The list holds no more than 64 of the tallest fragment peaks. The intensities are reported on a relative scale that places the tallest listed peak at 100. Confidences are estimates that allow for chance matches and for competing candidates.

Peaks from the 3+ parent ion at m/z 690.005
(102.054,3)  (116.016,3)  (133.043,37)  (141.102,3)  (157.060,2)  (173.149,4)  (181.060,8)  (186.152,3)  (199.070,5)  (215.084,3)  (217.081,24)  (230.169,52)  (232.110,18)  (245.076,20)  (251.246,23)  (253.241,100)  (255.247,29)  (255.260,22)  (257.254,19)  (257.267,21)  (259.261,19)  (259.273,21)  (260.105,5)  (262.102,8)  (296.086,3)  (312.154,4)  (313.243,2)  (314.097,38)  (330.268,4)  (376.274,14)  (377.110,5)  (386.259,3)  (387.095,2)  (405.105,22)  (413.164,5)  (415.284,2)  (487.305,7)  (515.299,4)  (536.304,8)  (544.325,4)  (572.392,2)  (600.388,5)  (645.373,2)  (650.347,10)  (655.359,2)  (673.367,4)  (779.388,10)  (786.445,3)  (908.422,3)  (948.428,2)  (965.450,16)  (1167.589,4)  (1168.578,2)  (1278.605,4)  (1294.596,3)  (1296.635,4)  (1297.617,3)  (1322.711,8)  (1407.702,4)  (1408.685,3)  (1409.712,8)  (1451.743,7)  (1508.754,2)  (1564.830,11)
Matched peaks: 376.27 is y1, 536.30 is y2, 650.35 is y3, 779.39 is y4, 908.42 is y5, 965.45 is y6, 1322.71 is y7, 1451.74 is y8, 1564.83 is y9, 245.08 is b2, 405.11 is b3, 948.43 is y6-17, 387.10 is b3-18, 217.08 is a2, 377.11 is a3, 544.33 is int(EK[+229.1629]G), 600.39 is int(IEK[+229.1629]), 673.37 is int(EK[+229.1629]GE), 102.05 is imm(E), 133.04 is imm(C(cam)), 230.17 is whole tag
Proposed peptide: DEC[+57.0215]VIEK[+229.1629]GEENC[+57.0215]K[+229.1629] (confidence 0.99)
Modified residues: carbamidomethylation on C3, a TMT 6/10/11-plex tag on K7, carbamidomethylation on C12 and a TMT 6/10/11-plex tag on K13
Molecular formula: C79[13C]8H144N20[15N]2O31S2
Calculated monoisotopic mass: 2067.0018 Da
From protein: Cytochrome c oxidase copper chaperone (MGAL_10B085303, A0A8B6DD10)
Position in protein: 27-39

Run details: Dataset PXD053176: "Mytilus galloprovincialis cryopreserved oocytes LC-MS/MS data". The sample derives from Mytilus galloprovincialis. Conditions of this sample: material: oocytes; multiplexed conditions: seawater control, DMSO 1.5 M, ethylene glycol 1.5 M, each cryoprotectant with flash freezing or monitored slow freezing; fraction: 1. Protease: trypsin. Note that the instrument was LTQ Orbitrap Elite.